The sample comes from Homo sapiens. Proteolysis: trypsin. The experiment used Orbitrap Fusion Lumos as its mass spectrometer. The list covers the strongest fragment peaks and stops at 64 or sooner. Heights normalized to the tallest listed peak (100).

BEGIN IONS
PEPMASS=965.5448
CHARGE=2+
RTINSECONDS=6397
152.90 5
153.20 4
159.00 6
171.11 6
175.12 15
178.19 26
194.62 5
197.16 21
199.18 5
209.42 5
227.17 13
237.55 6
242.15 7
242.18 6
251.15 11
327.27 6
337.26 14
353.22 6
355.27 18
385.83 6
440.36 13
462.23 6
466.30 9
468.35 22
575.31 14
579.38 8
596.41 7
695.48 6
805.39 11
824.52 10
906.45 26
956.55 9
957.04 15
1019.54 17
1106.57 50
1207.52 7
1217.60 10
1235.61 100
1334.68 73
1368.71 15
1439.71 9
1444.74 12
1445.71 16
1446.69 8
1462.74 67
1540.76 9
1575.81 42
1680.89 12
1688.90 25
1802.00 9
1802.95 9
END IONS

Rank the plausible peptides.
  KLLLQVESLTTELSAER: very strong

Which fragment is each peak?
1235.61 → y11
1334.68 → y12
1462.74 → y13
1106.57 → y10
1575.81 → y14
906.45 → y8
1688.90 → y15
468.35 → b4
355.27 → b3
1019.54 → y9
1445.71 → y13-NH3
957.04 → parent-H2O++ isotope
175.12 → y1
575.31 → y5
337.26 → b3-H2O
227.17 → LL internal
440.36 → a4
1444.74 → y13-H2O
805.39 → y7
824.52 → b7
1217.60 → y11-H2O
1802.00 → y16
956.55 → parent-H2O++
579.38 → b5-NH3
596.41 → b5
242.15 → LQ internal
695.48 → b6
327.27 → a3
242.18 → b2
462.23 → y4
199.18 → LL-CO internal

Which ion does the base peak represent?
What appears at m/z 1235.61 is y11, namely the last 11 residues (ESLTTELSAER), charge 1+.

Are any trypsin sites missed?
Count: 1. Location: after K1.

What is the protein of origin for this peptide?
Myosin-14 (MYH14, Q7Z406), residues 1778 to 1794.

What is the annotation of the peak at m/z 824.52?
m/z 824.52 is assigned as b7, that is, the first 7 residues (KLLLQVE), charge 1+.